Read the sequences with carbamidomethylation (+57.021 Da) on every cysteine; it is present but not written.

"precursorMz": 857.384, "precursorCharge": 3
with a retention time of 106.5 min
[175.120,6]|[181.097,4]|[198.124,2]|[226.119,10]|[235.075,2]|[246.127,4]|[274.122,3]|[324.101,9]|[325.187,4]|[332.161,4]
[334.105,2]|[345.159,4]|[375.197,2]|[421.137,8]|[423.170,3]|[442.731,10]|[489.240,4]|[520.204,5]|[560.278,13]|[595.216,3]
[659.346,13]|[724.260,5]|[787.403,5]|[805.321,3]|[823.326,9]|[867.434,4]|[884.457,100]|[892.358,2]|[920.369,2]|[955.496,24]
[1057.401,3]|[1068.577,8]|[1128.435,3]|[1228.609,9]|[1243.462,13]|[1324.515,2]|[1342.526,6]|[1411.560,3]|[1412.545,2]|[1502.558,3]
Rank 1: YCVGDEVSM[Oxidation]ADVCLAPQVANAER - 99%
Chemical formula: C105H168N30O39S3
Explained intensity: 93%
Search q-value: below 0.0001
Protein's organism: Rattus norvegicus
Precursor neutral mass: 2569.130 Da
Residues whose order the peaks leave open: Y1-C2, G4-D5, S8-M9, A21-E22
Annotation:
* 175.120 = y1
* 198.124 = PQ-CO internal
* 226.119 = PQ internal
* 235.075 = SM[Oxidation] internal
* 246.127 = CL-CO internal
* 274.122 = CL internal
* 324.101 = b2
* 325.187 = PQV internal
* 334.105 = M[Oxidation]AD internal
* 345.159 = CLA internal
* 375.197 = y3
* 421.137 = SM[Oxidation]AD internal
* 423.170 = b3
* 442.731 = y8(2+)
* 489.240 = y4
* 560.278 = y5
* 595.216 = b5
* 659.346 = y6
* 724.260 = b6
* 787.403 = y7
* 805.321 = b7-H2O
* 823.326 = b7
* 867.434 = y8-NH3
* 884.457 = y8
* 955.496 = y9
* 1057.401 = b9
* 1068.577 = y10
* 1128.435 = b10
* 1228.609 = y11
* 1243.462 = b11
* 1324.515 = b12-H2O
* 1342.526 = b12
* 1502.558 = b13

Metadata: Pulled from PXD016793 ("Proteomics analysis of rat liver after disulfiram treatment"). Derived from Rattus norvegicus. Sample details: strain: Sprague-Dawley; material: liver; treatment: none (standard diet alone); dose: 0 mg/kg body weight; medium: standard diet; time: 12 weeks. The protease here was trypsin. The mass spectrometer used was Q Exactive, with HCD as the fragmentation method.